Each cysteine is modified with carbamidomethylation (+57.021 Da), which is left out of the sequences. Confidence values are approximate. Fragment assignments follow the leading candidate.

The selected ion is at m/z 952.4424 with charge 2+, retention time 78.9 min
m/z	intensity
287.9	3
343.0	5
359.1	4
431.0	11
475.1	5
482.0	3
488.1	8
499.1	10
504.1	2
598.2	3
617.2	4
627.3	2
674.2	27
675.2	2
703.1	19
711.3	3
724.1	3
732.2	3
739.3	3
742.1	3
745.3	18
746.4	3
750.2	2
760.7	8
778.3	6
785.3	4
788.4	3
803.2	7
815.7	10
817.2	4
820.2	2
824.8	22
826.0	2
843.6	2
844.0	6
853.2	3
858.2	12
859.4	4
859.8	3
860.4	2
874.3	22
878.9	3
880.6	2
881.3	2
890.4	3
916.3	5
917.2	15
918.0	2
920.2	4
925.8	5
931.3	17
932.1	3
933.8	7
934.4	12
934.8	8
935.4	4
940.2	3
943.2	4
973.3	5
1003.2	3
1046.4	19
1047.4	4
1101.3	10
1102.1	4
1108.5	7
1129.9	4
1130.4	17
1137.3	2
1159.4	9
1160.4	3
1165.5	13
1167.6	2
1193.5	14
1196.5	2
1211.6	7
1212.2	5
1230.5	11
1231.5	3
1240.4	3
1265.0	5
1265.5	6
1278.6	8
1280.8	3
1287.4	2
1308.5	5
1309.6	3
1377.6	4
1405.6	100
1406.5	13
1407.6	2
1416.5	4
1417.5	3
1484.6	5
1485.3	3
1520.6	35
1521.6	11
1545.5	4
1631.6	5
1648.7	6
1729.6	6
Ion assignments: 359.1 [y3], 488.1 [y4], 499.1 [b5], 617.2 [y5], 674.2 [y6], 675.2 [y6 iso1], 703.1 [y12^2+], 711.3 [b7], 745.3 [y7], 746.4 [y7 iso1], 760.7 [y13^2+], 815.7 [y14-18^2+], 824.8 [y14^2+], 858.2 [b8], 874.3 [y15^2+], 931.3 [y8], 973.3 [b9], 1046.4 [y9], 1047.4 [y9 iso1], 1159.4 [b10], 1160.4 [b10 iso1], 1193.5 [y10], 1230.5 [b11], 1231.5 [b11 iso1], 1287.4 [b12], 1308.5 [y11], 1309.6 [y11 iso1], 1405.6 [y12], 1406.5 [y12 iso1], 1416.5 [b13], 1417.5 [b13 iso1], 1520.6 [y13], 1521.6 [y13 iso1], 1545.5 [b14], 1631.6 [y14-17], 1648.7 [y14]
Assignment: GVVQDPDFDWAGEEAIR (prob. 0.99)
Mods: none
Theoretical neutral mass: 1902.8748 Da
Precursor mass error: -2.4 ppm
Measured neutral mass: 1902.870 Da
Stretches of unproven order: G1-V2, A15-R17

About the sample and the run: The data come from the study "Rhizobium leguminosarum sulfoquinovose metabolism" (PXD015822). Sample source (organism): Rhizobium cf. leguminosarum. The enzyme used for digestion was trypsin. Mass spectrometer LTQ Orbitrap Elite, fragmentation CID. Low-resolution MS/MS; allow 0.5 m/z on fragment masses.